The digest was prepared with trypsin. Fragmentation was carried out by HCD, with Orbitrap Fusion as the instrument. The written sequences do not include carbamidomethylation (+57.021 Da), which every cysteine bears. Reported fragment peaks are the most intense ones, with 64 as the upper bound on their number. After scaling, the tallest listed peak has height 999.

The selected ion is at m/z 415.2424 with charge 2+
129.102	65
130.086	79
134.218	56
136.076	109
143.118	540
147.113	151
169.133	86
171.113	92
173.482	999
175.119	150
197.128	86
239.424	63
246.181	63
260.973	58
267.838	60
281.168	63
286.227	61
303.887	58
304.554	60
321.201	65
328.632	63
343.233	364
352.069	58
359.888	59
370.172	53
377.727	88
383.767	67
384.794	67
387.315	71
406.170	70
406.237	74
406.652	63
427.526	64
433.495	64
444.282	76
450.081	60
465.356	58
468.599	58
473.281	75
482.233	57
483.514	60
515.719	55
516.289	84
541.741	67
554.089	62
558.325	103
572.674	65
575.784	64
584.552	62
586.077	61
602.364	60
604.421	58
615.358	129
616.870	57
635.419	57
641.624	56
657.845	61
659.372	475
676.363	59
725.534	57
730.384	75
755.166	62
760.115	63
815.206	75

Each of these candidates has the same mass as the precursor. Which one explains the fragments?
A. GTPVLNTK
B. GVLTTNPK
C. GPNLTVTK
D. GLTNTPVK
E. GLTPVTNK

Which one? D, GLTNTPVK. Count the b and y ions that match: 1 for A, 1 for B, 1 for C, 7 for D and 4 for E.

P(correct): 99%
Annotation:
- y1+, 147.113
- y2+, 246.181
- y3+, 343.233
- y4+, 444.282
- y5+, 558.325
- y6+, 659.372
- b2+, 171.113
- y1-H2O+, 129.102
- y1-NH3+, 130.086
- y7-H2O++, 377.727
- a2+, 143.118
- precursor-H2O++, 406.237